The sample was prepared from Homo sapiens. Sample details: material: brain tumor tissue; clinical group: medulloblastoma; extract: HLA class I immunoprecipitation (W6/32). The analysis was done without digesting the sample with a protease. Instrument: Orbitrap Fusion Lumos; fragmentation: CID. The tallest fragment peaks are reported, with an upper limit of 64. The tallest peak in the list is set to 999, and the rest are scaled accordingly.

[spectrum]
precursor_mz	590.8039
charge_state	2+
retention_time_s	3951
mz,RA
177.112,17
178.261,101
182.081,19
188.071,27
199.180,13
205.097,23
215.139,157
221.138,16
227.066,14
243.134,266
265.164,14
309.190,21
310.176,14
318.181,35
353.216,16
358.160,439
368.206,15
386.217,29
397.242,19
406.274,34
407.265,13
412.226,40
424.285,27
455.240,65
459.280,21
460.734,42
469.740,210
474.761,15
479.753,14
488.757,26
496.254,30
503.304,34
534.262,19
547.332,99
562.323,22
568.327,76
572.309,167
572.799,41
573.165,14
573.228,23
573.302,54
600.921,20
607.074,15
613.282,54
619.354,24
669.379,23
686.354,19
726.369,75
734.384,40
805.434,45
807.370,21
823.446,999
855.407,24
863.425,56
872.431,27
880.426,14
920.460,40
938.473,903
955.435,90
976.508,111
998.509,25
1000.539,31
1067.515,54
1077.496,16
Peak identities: y1 +W 205.097; y2 +I 318.181; y3 +H 455.240; y4 +L 568.327; y7 +PGT 823.446; y7^2 412.226; y8 +D 938.473; y8^2 469.740; y9 +E 1067.515; y9^2 534.262; b2 +IE 243.134; b3 +D 358.160; b6 +PGT 613.282; b7 +L 726.369; b8 +H 863.425; b9 +I 976.508; b9^2 488.757; y7-18 805.434; y8-18 920.460; y8-18^2 460.734; b9-18^2 479.753; a2 215.139; internal PGTLHI 619.354
Peptide candidates:
1. IEDPGTLHIW (confidence 0.99)
PTMs: none; Chemical formula: C55H81N13O16; Organism: Homo sapiens; Measured neutral mass: 1179.593 Da
Probable second peptide in the scan: ILNDMVWKY [z=2] - y1 182.081; y2 310.176; y3 496.254; b6 686.354; b7 872.431; y7 955.435